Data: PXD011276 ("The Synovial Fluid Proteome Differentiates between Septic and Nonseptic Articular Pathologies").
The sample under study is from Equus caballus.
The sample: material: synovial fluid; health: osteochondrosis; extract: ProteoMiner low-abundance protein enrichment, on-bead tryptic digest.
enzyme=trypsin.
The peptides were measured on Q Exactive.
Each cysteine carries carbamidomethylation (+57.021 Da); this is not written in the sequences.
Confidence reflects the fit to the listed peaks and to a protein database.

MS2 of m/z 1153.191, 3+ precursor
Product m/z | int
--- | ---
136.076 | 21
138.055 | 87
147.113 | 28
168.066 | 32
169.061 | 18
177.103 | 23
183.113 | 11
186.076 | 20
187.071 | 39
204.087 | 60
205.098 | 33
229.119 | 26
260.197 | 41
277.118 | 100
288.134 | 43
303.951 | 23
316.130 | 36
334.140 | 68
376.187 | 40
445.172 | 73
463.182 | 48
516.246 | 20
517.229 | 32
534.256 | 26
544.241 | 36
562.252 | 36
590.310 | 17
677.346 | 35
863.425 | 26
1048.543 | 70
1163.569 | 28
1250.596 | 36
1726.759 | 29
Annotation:
y1 +K 147.113
y2 +L 260.197
y5 +NSE 590.310
y6 +S 677.346
y7 +W 863.425
y9 +GK 1048.543
y10 +N[Deamidated] 1163.569
y11 +S 1250.596
y15 1726.759
b2 +EG 187.071
b3 +F 334.140
b4 +E 463.182
b5 +V 562.252
b2-18 169.061
b3-18 316.130
b4-18 445.172
b5-18 544.241
a5 534.256
int(GF-28) 177.103
int(GF) 205.098
int(EV) 229.119
int(FE) 277.118
int(FEV) 376.187
Imm-Y 136.076
Potential peptides: {"EGFEVVQGSVSSTNFYSTCQSN[Deamidated]GKWSNSELK": "probable, 90%"}
Mods: deamidation on N22
Matched intensity: 74%
Backbone bonds with an ion: 13 of 30
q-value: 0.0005
Protein match: Complement C1s subcomponent (C1S, A0A9L0SXE9)
Position in protein: 344-374